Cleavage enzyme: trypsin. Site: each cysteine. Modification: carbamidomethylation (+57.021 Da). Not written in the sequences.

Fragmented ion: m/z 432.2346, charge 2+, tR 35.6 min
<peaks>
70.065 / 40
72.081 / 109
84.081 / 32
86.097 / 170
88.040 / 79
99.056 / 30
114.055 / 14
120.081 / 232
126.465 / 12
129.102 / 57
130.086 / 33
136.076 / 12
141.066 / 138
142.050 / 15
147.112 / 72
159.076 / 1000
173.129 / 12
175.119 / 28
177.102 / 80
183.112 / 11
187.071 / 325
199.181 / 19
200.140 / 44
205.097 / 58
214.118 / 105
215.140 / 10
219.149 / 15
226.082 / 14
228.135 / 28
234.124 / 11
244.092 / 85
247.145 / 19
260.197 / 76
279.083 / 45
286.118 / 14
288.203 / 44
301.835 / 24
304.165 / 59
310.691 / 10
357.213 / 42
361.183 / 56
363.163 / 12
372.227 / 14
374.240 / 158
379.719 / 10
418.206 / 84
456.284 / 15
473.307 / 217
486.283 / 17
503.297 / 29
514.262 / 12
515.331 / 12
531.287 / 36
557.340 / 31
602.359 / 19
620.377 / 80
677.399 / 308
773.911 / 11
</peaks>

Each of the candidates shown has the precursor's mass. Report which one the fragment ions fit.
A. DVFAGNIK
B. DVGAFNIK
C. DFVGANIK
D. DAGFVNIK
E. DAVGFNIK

Select D (DAGFVNIK). Ion matches (b and y): 3 for A, 3 for B, 3 for C, 9 for D and 5 for E.

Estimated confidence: 0.99
Fragment annotation:
72.081 → immonium V
84.081 → immonium K-NH3
86.097 → immonium L/I
88.040 → a1
120.081 → immonium F
129.102 → y1-H2O
130.086 → y1-NH3
147.112 → y1
159.076 → a2
177.102 → int. GF-CO
187.071 → b2
200.140 → int. NI-CO
205.097 → int. GF
214.118 → int. VN
219.149 → int. FV-CO
226.082 → b3-H2O
228.135 → int. NI
244.092 → b3
247.145 → int. FV
260.197 → y2
304.165 → int. GFV
310.691 → y5 2+
357.213 → y3-NH3
374.240 → y3
418.206 → int. GFVN
456.284 → y4-NH3
473.307 → y4
620.377 → y5
677.399 → y6